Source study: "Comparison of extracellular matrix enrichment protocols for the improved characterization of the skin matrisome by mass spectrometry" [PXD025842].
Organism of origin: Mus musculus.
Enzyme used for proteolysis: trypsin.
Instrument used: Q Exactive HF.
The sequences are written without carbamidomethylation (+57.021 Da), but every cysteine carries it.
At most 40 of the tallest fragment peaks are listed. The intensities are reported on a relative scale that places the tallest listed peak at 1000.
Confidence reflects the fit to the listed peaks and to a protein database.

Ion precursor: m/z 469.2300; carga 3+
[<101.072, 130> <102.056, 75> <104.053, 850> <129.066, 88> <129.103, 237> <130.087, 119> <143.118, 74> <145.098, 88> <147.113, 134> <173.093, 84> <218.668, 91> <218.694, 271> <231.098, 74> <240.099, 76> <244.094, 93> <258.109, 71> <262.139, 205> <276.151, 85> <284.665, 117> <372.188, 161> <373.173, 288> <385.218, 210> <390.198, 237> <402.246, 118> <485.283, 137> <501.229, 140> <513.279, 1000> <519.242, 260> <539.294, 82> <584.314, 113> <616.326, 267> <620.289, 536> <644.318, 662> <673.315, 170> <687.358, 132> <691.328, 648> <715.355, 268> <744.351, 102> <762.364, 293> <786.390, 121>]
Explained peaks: 147.113 [y1] | 262.139 [y2] | 390.198 [y3] | 519.242 [y4] | 620.289 [y5] | 691.328 [y6] | 762.364 [y7] | 385.218 [b3] | 513.279 [b4] | 644.318 [b5] | 715.355 [b6] | 786.390 [b7] | 129.103 [y1-H2O] | 130.087 [y1-NH3] | 372.188 [y3-H2O] | 373.173 [y3-NH3] | 501.229 [y4-H2O] | 673.315 [y6-H2O] | 744.351 [y7-H2O] | 485.283 [a4] | 616.326 [a5] | 687.358 [a6] | 145.098 [internal AT-CO] | 173.093 [internal AT] | 231.098 [internal TE] | 240.099 [internal EQ-H2O] | 244.094 [internal DQ] | 258.109 [internal EQ] | 101.072 [Q immonium] | 102.056 [E immonium] | 104.053 [M immonium]
Potential peptides:
1. IRDQMAATEQDK (99%)
Chemical formula: C56H96N18O22S; Precursor error: +1.0 ppm; Share of listed intensity explained: 88%; Protein: Sarcoplasmic/endoplasmic reticulum calcium ATPase 1 (Atp2a1, Q8R429); Taxon: Mus musculus; Neutral mass: 1404.668 Da; Order taken from the database: I1-D3